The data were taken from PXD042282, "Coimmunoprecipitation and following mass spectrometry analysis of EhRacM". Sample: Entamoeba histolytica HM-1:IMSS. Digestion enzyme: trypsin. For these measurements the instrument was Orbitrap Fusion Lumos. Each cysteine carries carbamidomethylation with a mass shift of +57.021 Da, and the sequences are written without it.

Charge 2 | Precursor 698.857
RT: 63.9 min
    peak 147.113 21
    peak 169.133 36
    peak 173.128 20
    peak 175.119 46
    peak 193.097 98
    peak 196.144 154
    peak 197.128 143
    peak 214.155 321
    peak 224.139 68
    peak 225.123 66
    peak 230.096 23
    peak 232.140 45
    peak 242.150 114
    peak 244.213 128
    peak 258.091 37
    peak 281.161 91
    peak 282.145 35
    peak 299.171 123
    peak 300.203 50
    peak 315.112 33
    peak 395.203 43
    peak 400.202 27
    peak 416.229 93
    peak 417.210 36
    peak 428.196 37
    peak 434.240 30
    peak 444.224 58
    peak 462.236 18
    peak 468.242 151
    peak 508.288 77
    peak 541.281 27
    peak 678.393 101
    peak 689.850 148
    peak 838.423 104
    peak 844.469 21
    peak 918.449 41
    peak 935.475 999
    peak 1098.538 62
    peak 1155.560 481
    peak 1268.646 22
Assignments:
m/z 935.475: y8
m/z 1155.560: y10
m/z 214.155: a2
m/z 468.242: y8++
m/z 689.850: p-H2O++
m/z 299.171: b3
m/z 242.150: b2
m/z 838.423: y7
m/z 678.393: y6
m/z 281.161: b3-H2O
m/z 508.288: y4
m/z 224.139: b2-H2O
m/z 225.123: b2-NH3
m/z 1098.538: y9
m/z 444.224: b4-H2O
m/z 175.119: y1
m/z 232.140: y2
m/z 395.203: y3
m/z 918.449: y8-NH3
m/z 428.196: internal-PCGI
m/z 258.091: internal-PC
m/z 282.145: b3-NH3
m/z 315.112: internal-PCG
m/z 434.240: a4
m/z 541.281: b5-H2O
m/z 230.096: internal-PC-CO
m/z 1268.646: y11
m/z 462.236: b4
Match: QIGYPCGILYGR
Match confidence: firm
Chemical formula: C63H97N17O17S
Calculated mass: 1395.6969 Da
Explained intensity: 80%
Measured neutral mass: 1395.699 Da
Order not shown by the fragments: G7-I8